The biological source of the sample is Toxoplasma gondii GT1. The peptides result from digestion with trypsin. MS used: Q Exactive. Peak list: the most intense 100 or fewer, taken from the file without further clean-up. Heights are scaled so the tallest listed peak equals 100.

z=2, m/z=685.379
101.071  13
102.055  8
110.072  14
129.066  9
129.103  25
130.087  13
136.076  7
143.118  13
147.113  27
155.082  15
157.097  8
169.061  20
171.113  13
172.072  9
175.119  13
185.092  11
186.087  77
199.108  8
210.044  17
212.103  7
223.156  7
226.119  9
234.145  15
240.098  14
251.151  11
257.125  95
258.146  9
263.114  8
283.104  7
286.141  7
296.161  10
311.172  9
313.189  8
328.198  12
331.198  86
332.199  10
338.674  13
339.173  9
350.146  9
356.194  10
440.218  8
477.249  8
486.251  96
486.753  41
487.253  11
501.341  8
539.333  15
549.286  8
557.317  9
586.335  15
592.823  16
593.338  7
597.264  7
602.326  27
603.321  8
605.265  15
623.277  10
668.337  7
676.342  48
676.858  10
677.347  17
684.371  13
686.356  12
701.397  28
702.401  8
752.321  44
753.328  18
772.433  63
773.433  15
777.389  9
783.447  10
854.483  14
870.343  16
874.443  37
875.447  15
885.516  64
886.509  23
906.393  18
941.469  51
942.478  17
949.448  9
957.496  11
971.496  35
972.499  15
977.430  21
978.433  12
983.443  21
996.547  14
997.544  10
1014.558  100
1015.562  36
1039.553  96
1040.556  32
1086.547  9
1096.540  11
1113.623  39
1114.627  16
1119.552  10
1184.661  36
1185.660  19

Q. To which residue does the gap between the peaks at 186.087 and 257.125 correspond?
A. Gap: 71.038 | Match: alanine (A) | Residue mass: 71.037

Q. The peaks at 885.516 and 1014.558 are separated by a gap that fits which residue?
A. The gap amounts to 129.042; the matching residue is glutamate (E) at residue mass 129.043.

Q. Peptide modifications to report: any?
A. No, nothing to report.

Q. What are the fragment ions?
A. 101.071 -> imm(Q); 102.055 -> imm(E); 129.103 -> y1-H2O; 130.087 -> y1-NH3; 143.118 -> internal AV-CO; 147.113 -> y1; 157.097 -> internal PS-CO; 169.061 -> b2-NH3; 171.113 -> internal AV; 185.092 -> internal PS; 186.087 -> b2; 234.145 -> y2; 240.098 -> b3-NH3; 257.125 -> b3; 313.189 -> y3-H2O; 328.198 -> a4; 331.198 -> y3; 332.199 -> y3 isotope; 356.194 -> b4; 557.317 -> y10++; 602.326 -> y5; 603.321 -> b12-H2O++; 676.858 -> precursor-NH3++; 701.397 -> y6; 702.401 -> y6 isotope; 772.433 -> y7; 773.433 -> y7 isotope; 885.516 -> y8; 996.547 -> y9-H2O; 997.544 -> y9-H2O isotope; 1014.558 -> y9; 1015.562 -> y9 isotope; 1039.553 -> b10; 1040.556 -> b10 isotope; 1113.623 -> y10; 1114.627 -> y10 isotope; 1184.661 -> y11; 1185.660 -> y11 isotope

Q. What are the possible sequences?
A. GQAVELAVRDPSK (confident, 99%)

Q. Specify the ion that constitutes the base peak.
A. Peak m/z 1014.558 -> y9: the last 9 residues (ELAVRDPSK), charge 1+.

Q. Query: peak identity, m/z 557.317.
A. At m/z 557.317 the ion is y10++, which denotes the last 10 residues (VELAVRDPSK), charge 2+.